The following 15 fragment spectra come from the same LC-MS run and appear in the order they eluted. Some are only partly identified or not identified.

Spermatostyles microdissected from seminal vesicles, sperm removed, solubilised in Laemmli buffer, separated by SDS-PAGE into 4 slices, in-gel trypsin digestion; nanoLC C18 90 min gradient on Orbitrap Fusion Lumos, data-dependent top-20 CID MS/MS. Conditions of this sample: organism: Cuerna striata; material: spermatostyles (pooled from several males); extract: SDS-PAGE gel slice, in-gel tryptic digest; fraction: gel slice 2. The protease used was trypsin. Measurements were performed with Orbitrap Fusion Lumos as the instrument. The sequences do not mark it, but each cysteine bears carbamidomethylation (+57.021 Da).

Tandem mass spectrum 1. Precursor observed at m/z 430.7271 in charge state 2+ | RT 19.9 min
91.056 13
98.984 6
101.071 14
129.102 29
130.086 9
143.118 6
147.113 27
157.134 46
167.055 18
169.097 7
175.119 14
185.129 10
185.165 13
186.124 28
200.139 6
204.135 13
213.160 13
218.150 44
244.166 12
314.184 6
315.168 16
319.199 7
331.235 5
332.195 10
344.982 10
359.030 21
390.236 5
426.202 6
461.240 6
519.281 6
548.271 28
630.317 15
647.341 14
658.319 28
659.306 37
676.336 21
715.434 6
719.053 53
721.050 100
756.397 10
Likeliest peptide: ALQSEQGK - near certain
Explained intensity: 44%
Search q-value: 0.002
Annotated peaks: 101.071 -> immonium Q | 129.102 -> y1-H2O | 130.086 -> y1-NH3 | 147.113 -> y1 | 157.134 -> a2 | 185.129 -> b2 | 186.124 -> y2-H2O | 204.135 -> y2 | 314.184 -> y3-H2O | 315.168 -> y3-NH3 | 332.195 -> y3 | 461.240 -> y4 | 548.271 -> y5 | 658.319 -> y6-H2O | 659.306 -> y6-NH3 | 676.336 -> y6

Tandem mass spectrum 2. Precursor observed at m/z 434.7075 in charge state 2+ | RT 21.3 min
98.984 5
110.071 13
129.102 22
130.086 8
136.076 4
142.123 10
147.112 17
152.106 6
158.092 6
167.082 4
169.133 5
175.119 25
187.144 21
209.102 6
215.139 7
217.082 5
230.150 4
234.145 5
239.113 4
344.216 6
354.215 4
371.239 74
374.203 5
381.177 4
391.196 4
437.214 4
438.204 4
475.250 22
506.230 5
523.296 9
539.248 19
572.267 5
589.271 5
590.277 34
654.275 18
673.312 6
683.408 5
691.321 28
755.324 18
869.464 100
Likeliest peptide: ITSGM[Oxidation]ESK - very likely
Explained intensity: 33%
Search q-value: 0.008
Annotated peaks: 129.102 -> y1-H2O | 130.086 -> y1-NH3 | 147.112 -> y1 | 187.144 -> a2 | 215.139 -> b2 | 234.145 -> y2 | 506.230 -> b5 | 590.277 -> y6-CH4SO | 654.275 -> y6 | 691.321 -> y7-CH4SO | 755.324 -> y7

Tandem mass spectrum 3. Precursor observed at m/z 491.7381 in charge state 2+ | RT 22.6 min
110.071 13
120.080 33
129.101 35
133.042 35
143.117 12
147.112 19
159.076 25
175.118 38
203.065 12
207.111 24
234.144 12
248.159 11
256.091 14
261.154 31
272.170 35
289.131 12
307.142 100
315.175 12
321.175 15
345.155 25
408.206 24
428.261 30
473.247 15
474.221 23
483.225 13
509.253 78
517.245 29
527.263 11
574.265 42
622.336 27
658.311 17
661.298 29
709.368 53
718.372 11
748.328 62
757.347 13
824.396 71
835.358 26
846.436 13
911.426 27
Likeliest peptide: ASDSITSSSK - near certain
Explained intensity: 39%
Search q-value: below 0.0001
Annotated peaks: 129.101 -> y1-H2O | 147.112 -> y1 | 159.076 -> b2 | 234.144 -> y2 | 256.091 -> b3-H2O | 321.175 -> y3 | 408.206 -> y4 | 474.221 -> b5 | 483.225 -> precursor-NH3++ | 509.253 -> y5 | 622.336 -> y6 | 709.368 -> y7 | 824.396 -> y8 | 911.426 -> y9
Probable second peptide in the scan: FSSSGGGGGGGR (2+, m/z 491.72): 175.118 -> y1 | 517.245 -> y7 | 574.265 -> y8 | 661.298 -> y9 | 748.328 -> y10 | 835.358 -> y11

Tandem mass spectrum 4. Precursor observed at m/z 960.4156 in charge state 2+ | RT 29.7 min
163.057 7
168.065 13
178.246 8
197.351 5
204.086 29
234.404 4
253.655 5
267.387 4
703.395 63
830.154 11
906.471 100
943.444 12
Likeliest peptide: no reliable match

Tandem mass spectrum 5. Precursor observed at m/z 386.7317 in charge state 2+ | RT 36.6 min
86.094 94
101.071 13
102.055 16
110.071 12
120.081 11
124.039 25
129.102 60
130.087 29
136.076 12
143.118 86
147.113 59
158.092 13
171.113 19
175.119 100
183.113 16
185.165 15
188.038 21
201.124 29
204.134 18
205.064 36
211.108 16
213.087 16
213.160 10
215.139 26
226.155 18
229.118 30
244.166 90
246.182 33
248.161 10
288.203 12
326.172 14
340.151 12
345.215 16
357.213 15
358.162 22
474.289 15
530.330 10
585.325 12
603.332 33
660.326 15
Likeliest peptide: not identified

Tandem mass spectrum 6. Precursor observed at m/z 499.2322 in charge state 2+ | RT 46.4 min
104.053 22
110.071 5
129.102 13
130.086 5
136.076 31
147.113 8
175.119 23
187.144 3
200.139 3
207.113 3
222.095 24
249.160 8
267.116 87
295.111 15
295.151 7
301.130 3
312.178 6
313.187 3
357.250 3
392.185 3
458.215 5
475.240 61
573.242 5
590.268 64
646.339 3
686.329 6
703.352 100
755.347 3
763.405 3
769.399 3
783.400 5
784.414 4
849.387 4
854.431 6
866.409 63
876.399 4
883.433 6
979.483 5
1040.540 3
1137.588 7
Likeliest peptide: MYIDYHR - near certain
Explained intensity: 80%
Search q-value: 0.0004
Annotated peaks: 104.053 -> immonium M | 110.071 -> immonium H | 136.076 -> immonium Y | 175.119 -> y1 | 267.116 -> a2 | 295.111 -> b2 | 295.151 -> y2-NH3 | 301.130 -> internal-YH | 312.178 -> y2 | 458.215 -> y3-NH3 | 475.240 -> y3 | 573.242 -> y4-NH3 | 590.268 -> y4 | 686.329 -> y5-NH3 | 703.352 -> y5 | 849.387 -> y6-NH3 | 866.409 -> y6
Probable second peptide in the scan: VGDSPSVAHDGDLVK (3+, m/z 499.25): 147.113 -> y1 | 646.339 -> y6 | 783.400 -> y7 | 854.431 -> y8 | 1040.540 -> y10 | 1137.588 -> y11

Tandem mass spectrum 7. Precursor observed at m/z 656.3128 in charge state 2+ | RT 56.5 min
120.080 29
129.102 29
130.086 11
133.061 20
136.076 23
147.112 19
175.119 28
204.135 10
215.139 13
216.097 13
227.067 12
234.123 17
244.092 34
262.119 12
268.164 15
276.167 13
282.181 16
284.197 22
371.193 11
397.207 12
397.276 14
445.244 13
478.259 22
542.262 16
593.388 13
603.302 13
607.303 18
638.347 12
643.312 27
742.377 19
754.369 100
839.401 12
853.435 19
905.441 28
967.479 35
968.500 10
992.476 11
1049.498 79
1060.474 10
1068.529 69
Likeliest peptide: DQTNVFETTTR - near certain
Explained intensity: 44%
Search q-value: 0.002
Annotated peaks: 120.080 -> immonium F | 175.119 -> y1 | 216.097 -> a2 | 227.067 -> b2-NH3 | 244.092 -> b2 | 276.167 -> y2 | 478.259 -> y4 | 607.303 -> y5 | 754.369 -> y6 | 853.435 -> y7 | 967.479 -> y8 | 1068.529 -> y9

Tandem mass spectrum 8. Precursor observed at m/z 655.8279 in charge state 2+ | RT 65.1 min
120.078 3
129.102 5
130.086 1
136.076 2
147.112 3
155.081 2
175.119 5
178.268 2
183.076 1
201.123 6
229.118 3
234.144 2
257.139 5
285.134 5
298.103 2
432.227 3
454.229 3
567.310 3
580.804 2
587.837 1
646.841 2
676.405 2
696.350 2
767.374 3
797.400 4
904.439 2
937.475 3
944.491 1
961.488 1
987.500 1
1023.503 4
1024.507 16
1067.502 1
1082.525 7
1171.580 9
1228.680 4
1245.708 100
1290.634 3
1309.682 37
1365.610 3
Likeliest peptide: no peptide assigned

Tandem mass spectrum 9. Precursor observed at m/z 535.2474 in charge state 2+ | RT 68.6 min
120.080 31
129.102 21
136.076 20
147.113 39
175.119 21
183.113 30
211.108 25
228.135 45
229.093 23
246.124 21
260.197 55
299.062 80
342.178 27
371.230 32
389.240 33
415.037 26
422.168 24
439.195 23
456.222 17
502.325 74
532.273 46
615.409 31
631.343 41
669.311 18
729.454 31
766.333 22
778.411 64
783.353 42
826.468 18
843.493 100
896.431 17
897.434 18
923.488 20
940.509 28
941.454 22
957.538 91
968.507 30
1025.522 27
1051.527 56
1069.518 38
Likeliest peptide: unidentified

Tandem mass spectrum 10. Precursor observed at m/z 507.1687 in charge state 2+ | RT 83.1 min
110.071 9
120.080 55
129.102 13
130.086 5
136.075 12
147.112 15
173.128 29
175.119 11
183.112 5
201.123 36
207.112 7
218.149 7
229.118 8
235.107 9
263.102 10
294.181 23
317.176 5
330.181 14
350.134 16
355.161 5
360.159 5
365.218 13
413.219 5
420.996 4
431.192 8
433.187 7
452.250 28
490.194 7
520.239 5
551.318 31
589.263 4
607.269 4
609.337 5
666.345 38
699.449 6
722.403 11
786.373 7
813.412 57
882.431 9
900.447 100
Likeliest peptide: unassigned
Some peaks fit a peptide that may have been co-isolated: ISFDVSAFK (2+, m/z 507.27): 147.112 -> y1 | 201.123 -> b2 | 294.181 -> y2 | 365.218 -> y3 | 452.250 -> y4 | 551.318 -> y5 | 666.345 -> y6 | 813.412 -> y7 | 900.447 -> y8

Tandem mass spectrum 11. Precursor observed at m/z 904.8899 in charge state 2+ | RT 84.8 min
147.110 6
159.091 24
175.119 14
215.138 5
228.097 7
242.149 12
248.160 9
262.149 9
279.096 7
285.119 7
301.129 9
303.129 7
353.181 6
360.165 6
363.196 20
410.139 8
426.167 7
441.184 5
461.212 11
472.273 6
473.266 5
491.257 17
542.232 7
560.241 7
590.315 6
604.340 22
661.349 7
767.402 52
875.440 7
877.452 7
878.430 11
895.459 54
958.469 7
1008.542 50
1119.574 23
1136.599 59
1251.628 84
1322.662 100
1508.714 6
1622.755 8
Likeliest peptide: YDFM[Oxidation]DVM[Oxidation]DVANLDTK - very likely
Explained intensity: 7%
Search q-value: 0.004
Annotated peaks: 147.110 -> y1 | 248.160 -> y2 | 279.096 -> b2 | 426.167 -> b3 | 590.315 -> y5 | 661.349 -> y6 | 875.440 -> y8

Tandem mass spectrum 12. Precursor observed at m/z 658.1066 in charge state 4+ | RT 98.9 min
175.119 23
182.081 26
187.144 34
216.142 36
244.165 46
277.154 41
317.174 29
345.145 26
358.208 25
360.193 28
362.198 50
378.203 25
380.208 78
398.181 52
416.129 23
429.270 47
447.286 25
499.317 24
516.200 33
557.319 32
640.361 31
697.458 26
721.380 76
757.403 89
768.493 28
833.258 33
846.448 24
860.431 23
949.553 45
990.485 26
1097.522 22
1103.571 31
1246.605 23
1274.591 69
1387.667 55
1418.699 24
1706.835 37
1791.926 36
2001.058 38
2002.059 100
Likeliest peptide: QGLVETPLTGHISDFEHAILINPK - very likely
Explained intensity: 19%
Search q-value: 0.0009
Annotated peaks: 244.165 -> y2 | 358.208 -> y3 | 697.458 -> y6 | 768.493 -> y7 | 1706.835 -> b16-H2O | 1791.926 -> y16 | 2002.059 -> y18

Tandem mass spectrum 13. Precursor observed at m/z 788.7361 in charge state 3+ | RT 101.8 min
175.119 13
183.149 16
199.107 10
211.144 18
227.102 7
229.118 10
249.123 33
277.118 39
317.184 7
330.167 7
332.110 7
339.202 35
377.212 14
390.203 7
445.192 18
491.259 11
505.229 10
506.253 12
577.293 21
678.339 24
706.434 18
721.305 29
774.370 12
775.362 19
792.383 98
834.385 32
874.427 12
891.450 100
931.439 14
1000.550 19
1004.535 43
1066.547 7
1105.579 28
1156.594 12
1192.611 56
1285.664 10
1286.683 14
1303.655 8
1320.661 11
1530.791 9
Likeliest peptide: FELDTDIPLQSTLVNTAETTR - near certain
Explained intensity: 87%
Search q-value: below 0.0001
Annotated peaks: 175.119 -> y1 | 183.149 -> internal-IP-CO | 211.144 -> internal-IP | 229.118 -> internal-LD | 249.123 -> a2 | 277.118 -> b2 | 330.167 -> internal-LDT | 332.110 -> internal-DTD | 339.202 -> internal-PLQ | 377.212 -> y3 | 390.203 -> b3 | 445.192 -> internal-LDTD | 505.229 -> b4 | 506.253 -> y4 | 577.293 -> y5 | 678.339 -> y6 | 721.305 -> b6 | 774.370 -> y7-H2O | 775.362 -> y7-NH3 | 792.383 -> y7 | 834.385 -> b7 | 874.427 -> y8-NH3 | 891.450 -> y8 | 931.439 -> b8 | 1004.535 -> y9 | 1105.579 -> y10 | 1192.611 -> y11 | 1303.655 -> y12-NH3 | 1320.661 -> y12 | 1530.791 -> y14

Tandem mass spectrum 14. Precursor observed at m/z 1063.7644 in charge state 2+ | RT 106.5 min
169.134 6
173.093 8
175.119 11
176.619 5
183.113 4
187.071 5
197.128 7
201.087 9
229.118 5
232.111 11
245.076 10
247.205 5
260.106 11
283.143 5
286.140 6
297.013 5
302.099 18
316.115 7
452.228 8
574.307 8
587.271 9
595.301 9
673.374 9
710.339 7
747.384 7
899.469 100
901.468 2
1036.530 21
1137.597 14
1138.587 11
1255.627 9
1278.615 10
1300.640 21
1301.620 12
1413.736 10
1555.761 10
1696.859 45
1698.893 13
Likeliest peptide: no peptide assigned

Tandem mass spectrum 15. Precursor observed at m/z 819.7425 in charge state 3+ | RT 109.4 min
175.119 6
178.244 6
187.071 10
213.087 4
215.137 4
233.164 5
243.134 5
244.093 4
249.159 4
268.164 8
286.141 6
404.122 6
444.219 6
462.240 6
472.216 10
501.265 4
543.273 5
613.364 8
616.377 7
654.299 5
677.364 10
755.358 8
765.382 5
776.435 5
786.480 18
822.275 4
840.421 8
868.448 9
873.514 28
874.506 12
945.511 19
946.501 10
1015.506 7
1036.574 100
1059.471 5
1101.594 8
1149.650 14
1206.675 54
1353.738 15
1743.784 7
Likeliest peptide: no peptide assigned
Some peaks fit a peptide that may have been co-isolated: EGVFGIYSGLSAGLLR (2+, m/z 819.95): 175.119 -> y1 | 187.071 -> b2 | 286.141 -> b3 | 616.377 -> y6 | 786.480 -> y8 | 873.514 -> y9 | 1036.574 -> y10